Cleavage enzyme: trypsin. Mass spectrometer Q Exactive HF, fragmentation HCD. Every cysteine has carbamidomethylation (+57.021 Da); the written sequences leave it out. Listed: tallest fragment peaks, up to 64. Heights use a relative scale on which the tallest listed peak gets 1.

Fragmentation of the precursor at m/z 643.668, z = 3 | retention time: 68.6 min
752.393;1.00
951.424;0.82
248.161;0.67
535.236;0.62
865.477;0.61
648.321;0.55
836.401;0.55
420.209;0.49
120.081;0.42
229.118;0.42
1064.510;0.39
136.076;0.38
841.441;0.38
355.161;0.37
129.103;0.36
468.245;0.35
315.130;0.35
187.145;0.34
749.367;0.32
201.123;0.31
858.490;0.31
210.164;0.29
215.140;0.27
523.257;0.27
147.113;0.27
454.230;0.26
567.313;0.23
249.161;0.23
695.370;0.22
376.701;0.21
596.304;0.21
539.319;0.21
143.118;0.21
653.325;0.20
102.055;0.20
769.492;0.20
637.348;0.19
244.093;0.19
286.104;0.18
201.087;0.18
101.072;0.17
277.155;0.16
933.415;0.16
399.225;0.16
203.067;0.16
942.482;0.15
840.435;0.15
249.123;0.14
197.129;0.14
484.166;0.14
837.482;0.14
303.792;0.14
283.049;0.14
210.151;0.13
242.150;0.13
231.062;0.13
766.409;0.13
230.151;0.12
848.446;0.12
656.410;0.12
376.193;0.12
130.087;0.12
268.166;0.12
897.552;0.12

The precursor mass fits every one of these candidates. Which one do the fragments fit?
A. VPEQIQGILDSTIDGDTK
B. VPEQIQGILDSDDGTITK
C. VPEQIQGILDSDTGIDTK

Candidate A. The counts of b and y ions that match are 15 for A, 12 for B and 12 for C.

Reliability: 99%
Identified fragments: 101.072 imm(Q), 102.055 imm(E), 129.103 y1-H2O, 130.087 y1-NH3, 147.113 y1, 187.145 int. TI-CO, 197.129 b2, 201.123 int. LD-CO, 203.067 int. DS, 215.140 int. TI, 229.118 int. LD, 230.151 y2-H2O, 242.150 int. QI, 248.161 y2, 355.161 int. PEQ, 399.225 int. GILD, 420.209 y4, 454.230 b4, 468.245 int. PEQI, 535.236 y5, 539.319 a5, 567.313 b5, 596.304 int. PEQIQ, 648.321 y6, 653.325 int. PEQIQG, 695.370 b6, 749.367 y7, 752.393 b7, 836.401 y8, 837.482 a8, 848.446 b8-NH3, 865.477 b8, 933.415 y9-H2O, 951.424 y9, 1064.510 y10